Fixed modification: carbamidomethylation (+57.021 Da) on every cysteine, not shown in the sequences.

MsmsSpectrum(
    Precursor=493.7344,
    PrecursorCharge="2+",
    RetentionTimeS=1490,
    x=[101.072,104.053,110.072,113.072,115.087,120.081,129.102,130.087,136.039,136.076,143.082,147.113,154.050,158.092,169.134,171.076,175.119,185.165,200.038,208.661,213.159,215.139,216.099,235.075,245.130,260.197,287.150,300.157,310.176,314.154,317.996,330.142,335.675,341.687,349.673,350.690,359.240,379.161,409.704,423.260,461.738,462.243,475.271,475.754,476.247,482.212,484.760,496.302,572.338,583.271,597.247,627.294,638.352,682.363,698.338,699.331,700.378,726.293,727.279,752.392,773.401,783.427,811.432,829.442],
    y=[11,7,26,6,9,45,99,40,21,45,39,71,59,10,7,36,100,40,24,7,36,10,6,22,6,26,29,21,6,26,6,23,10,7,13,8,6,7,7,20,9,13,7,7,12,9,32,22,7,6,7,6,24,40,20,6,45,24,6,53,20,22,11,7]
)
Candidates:
1. SM[+15.9949]NSQYLK, 99%
Modifications: oxidation on M2
Matched intensity: 35%
Neutral mass: 985.454 Da
Peak annotations:
immonium Q	101.072
immonium M	104.053
y1-H2O	129.102
y1-NH3	130.087
immonium Y	136.076
y1	147.113
b2-CH4SO	171.076
b2	235.075
y2	260.197
int NSQ	330.142
int SQY	379.161
y3	423.260
precursor-CH4SO++	461.738
y5	638.352
b6	727.279
y6	752.392
Apparently also in the isolation window: FRGEHALR/2 at m/z 493.27, with y1 175.119, y3 359.240, y4 496.302, y6 682.363, b6 698.338

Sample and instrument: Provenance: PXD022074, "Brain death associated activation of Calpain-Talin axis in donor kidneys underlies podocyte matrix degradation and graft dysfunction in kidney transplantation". The sample analysed here came from Homo sapiens. Experimental condition: run type: fraction series; material: kidney cortex biopsy, pooled; fraction: gel slice 20. Proteins were proteolysed with trypsin. For these measurements the instrument was Q Exactive HF.